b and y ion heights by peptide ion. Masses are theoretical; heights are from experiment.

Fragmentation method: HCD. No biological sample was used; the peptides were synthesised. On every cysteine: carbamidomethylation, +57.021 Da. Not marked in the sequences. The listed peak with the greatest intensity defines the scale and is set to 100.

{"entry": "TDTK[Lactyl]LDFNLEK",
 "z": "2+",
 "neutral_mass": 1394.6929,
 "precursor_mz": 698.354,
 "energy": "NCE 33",
 "data": [[147.11,20,"y1"],[217.08,36,"b2"],[276.16,16,"y2"],[318.13,5,"b3"],[383.19,3,"y6^2+"],[389.24,13,"y3"],[503.28,17,"y4"],[539.79,6,"y8^2+"],[590.32,5,"y9^2+"],[650.35,28,"y5"],[746.36,4,"b6"],[765.38,61,"y6"],[878.46,100,"y7"],[1078.58,25,"y8"],[1179.63,20,"y9"],[1294.65,5,"y10"]]}

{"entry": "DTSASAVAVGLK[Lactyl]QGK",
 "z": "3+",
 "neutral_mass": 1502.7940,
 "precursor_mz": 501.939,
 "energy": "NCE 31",
 "data": [[147.11,54,"y1"],[204.13,15,"y2"],[217.08,42,"b2"],[304.11,4,"b3"],[323.20,8,"y5^2+"],[332.19,63,"y3"],[351.71,5,"y6^2+"],[375.15,3,"b4"],[486.30,5,"y9^2+"],[532.31,65,"y4"],[533.22,19,"b6"],[586.81,4,"b12^2+"],[632.29,11,"b7"],[645.39,17,"y5"],[702.41,100,"y6"],[801.48,24,"y7"],[859.42,2,"b10"],[872.52,19,"y8"],[971.59,3,"y9"],[1042.63,1,"y10"]]}

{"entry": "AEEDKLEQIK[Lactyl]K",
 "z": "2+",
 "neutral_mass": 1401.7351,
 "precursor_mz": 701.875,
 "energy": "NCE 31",
 "data": [[147.11,100,"y1"],[201.09,83,"b2"],[347.23,75,"y2"],[408.19,6,"b7^2+"],[445.16,22,"b4"],[460.31,27,"y3"],[479.80,11,"y7^2+"],[573.25,14,"b5"],[588.37,5,"y4"],[601.83,8,"y9^2+"],[628.82,11,"b10^2+"],[686.34,42,"b6"],[717.41,31,"y5"],[815.38,8,"b7"],[830.50,33,"y6"],[943.44,16,"b8"],[958.59,14,"y7"],[1056.52,14,"b9"],[1073.62,18,"y8"],[1202.66,28,"y9"],[1256.64,2,"b10"]]}

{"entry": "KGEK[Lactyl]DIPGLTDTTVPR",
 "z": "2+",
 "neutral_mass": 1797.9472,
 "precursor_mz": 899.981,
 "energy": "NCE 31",
 "data": [[175.12,5,"y1"],[186.12,3,"b2"],[272.17,16,"y2"],[315.17,7,"b3"],[371.24,3,"y3"],[472.29,1,"y4"],[480.26,2,"y9^2+"],[515.28,10,"b4"],[528.79,1,"y10^2+"],[556.30,1,"b10^2+"],[573.34,21,"y5"],[630.31,31,"b5"],[688.36,3,"y6"],[742.90,1,"y13^2+"],[743.39,39,"b6"],[764.40,1,"b14^2+"],[789.41,7,"y7"],[835.93,1,"y15^2+"],[840.45,2,"b7"],[897.47,1,"b8"],[902.49,2,"y8"],[959.52,6,"y9"],[1010.55,2,"b9"],[1056.57,100,"y10"],[1111.60,1,"b10"],[1169.65,15,"y11"],[1226.63,4,"b11"],[1284.68,10,"y12"],[1327.67,1,"b12"],[1428.72,1,"b13"],[1484.80,3,"y13"],[1527.79,2,"b14"],[1613.84,1,"y14"],[1670.86,6,"y15"]]}

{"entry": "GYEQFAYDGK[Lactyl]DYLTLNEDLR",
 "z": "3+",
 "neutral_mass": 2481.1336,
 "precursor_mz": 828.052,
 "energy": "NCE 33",
 "data": [[175.12,45,"y1"],[221.09,6,"b2"],[288.20,100,"y2"],[403.23,13,"y3"],[532.27,16,"y4"],[646.32,66,"y5"],[755.31,9,"b12^2+"],[759.40,94,"y6"],[859.36,10,"b7"]]}

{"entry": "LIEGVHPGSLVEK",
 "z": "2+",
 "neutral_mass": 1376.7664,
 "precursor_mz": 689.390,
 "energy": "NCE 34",
 "data": [[147.11,46,"y1"],[227.18,27,"b2"],[276.16,13,"y2"],[365.21,3,"y7^2+"],[375.22,5,"y3"],[413.24,13,"b4"],[433.74,7,"y8^2+"],[511.79,10,"y10^2+"],[576.31,20,"y11^2+"],[632.36,13,"y6"],[632.85,14,"y12^2+"],[649.37,21,"b6"],[729.41,100,"y7"],[866.47,31,"y8"],[890.47,4,"b9"],[965.54,6,"y9"],[1003.56,15,"b10"],[1022.56,22,"y10"],[1102.63,14,"b11"],[1151.61,37,"y11"],[1231.67,12,"b12"]]}

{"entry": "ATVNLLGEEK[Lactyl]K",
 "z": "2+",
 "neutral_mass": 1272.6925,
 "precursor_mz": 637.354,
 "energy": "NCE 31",
 "data": [[147.11,36,"y1"],[173.09,61,"b2"],[272.16,10,"b3"],[347.23,46,"y2"],[386.20,19,"b4"],[476.27,18,"y3"],[499.29,18,"b5"],[601.83,5,"y10^2+"],[605.31,9,"y4"],[612.37,4,"b6"],[662.34,100,"y5"],[669.39,1,"b7"],[775.42,55,"y6"],[798.44,1,"b8"],[888.50,32,"y7"],[1002.55,21,"y8"],[1101.61,3,"y9"],[1202.66,1,"y10"]]}

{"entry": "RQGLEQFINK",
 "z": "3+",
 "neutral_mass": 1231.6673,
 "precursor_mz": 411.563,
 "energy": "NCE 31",
 "data": [[143.09,9,"b2^2+"],[147.11,89,"y1"],[171.60,3,"b3^2+"],[261.16,80,"y2"],[261.16,80,"y4^2+"],[285.17,14,"b2"],[292.66,2,"b5^2+"],[342.19,87,"b3"],[356.69,2,"b6^2+"],[374.24,24,"y3"],[455.27,100,"b4"],[474.76,1,"y8^2+"],[521.31,45,"y4"],[584.32,47,"b5"],[649.37,23,"y5"],[712.37,15,"b6"],[778.41,8,"y6"],[859.44,5,"b7"],[972.53,1,"b8"]]}